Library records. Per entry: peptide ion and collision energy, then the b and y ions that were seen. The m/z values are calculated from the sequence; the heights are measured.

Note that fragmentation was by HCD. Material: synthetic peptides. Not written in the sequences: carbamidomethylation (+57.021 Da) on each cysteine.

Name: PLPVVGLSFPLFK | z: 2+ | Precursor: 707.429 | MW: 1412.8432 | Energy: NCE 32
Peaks
147.113; 0.048 = y1+
211.144; 0.410 = b2+
294.181; 0.124 = y2+
308.197; 0.074 = b3+
407.265; 0.125 = y3+
504.318; 0.497 = y4+
506.334; 0.044 = b5+
563.355; 0.025 = b6+
602.360; 0.531 = y11++
651.386; 0.134 = y5+
658.902; 0.046 = y12++
676.439; 0.009 = b7+
738.419; 0.264 = y6+
851.503; 0.115 = y7+
908.524; 0.829 = y8+
910.540; 0.061 = b9+
1007.592; 1.000 = y9+
1106.661; 0.191 = y10+
1203.714; 0.683 = y11+
1316.798; 0.010 = y12+

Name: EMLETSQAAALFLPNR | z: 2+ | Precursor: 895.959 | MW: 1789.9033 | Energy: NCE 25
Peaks
175.119; 0.058 = y1+
261.090; 0.198 = b2+
374.174; 0.093 = b3+
386.215; 1.000 = y3+
499.299; 0.552 = y4+
503.217; 0.115 = b4+
604.265; 0.060 = b5+
646.367; 0.482 = y5+
691.297; 0.028 = b6+
759.451; 0.322 = y6+
765.917; 0.029 = y14++
819.355; 0.070 = b7+
830.488; 0.376 = y7+
890.392; 0.098 = b8+
901.525; 0.547 = y8+
961.430; 0.083 = b9+
972.562; 0.485 = y9+
1032.467; 0.151 = b10+
1100.621; 0.249 = y10+
1145.551; 0.122 = b11+
1187.653; 0.387 = y11+
1288.701; 0.391 = y12+
1292.619; 0.143 = b12+
1405.703; 0.088 = b13+
1417.743; 0.183 = y13+
1530.828; 0.023 = y14+

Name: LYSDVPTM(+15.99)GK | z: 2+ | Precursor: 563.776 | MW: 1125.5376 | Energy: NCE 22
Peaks
147.113; 0.004 = y1+
204.134; 0.018 = y2+
275.139; 0.002 = y5++
277.155; 0.479 = b2+
324.673; 0.003 = y6++
351.170; 0.004 = y3+
364.187; 0.069 = b3+
425.702; 0.022 = y8++
452.217; 0.009 = y4+
479.214; 0.070 = b4+
507.234; 0.084 = y9++
549.270; 0.632 = y5+
578.282; 0.187 = b5+
648.339; 0.107 = y6+
675.335; 0.002 = b6+
763.365; 0.120 = y7+
850.398; 1.000 = y8+
923.418; 0.007 = b8+
980.439; 0.002 = b9+
1013.461; 0.068 = y9+